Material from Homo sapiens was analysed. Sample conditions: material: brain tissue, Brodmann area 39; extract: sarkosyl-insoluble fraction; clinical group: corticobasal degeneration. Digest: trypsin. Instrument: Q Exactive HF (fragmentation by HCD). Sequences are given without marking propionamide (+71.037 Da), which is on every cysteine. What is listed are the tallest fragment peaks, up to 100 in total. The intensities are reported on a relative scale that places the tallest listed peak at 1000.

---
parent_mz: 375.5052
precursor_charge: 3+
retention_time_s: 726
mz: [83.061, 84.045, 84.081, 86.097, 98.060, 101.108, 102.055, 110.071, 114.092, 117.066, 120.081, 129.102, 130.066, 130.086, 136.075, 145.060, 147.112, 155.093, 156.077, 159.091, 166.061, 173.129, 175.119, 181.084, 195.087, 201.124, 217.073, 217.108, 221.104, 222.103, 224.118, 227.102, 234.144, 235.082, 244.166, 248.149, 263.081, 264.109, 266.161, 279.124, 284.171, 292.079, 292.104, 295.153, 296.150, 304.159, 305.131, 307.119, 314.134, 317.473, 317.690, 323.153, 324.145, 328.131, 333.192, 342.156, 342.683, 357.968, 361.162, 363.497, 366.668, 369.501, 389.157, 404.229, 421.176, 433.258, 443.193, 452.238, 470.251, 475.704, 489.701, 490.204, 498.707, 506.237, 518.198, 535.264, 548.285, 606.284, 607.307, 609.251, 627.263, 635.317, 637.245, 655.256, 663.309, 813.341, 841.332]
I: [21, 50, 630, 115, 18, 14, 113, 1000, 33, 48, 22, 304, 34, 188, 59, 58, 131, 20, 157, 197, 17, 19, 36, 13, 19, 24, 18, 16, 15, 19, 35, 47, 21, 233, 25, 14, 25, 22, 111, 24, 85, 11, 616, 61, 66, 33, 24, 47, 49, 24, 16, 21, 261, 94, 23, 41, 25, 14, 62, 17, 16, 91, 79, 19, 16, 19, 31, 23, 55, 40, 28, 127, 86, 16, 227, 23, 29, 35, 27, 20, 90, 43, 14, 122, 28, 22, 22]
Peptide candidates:
1. HN[Ammonia-loss]GPEHWHK (75%)
2. anything else (25%)
Assigned peaks: immonium E-H2O (84.045) | immonium K-NH3 (84.081) | immonium K (101.108) | immonium E (102.055) | immonium H (110.071) | y1-H2O (129.102) | y1-NH3 (130.086) | y1 (147.112) | immonium W (159.091) | b2-H2O (217.073) | PE internal (227.102) | b2 (235.082) | a3 (264.109) | y2-H2O (266.161) | y2 (284.171) | b3 (292.104) | HW-CO internal (296.150) | y4^2+ (304.159) | HW internal (324.145) | b6^2+ (328.131) | a4 (361.162) | precursor-H2O^3+ (369.501) | b4 (389.157) | b7^2+ (421.176) | y3-H2O (452.238) | y3 (470.251) | b8^2+ (489.701) | a5 (490.204) | b5 (518.198) | y4 (607.307) | a6 (627.263) | b6-H2O (637.245) | b6 (655.256) | a7 (813.341) | b7 (841.332)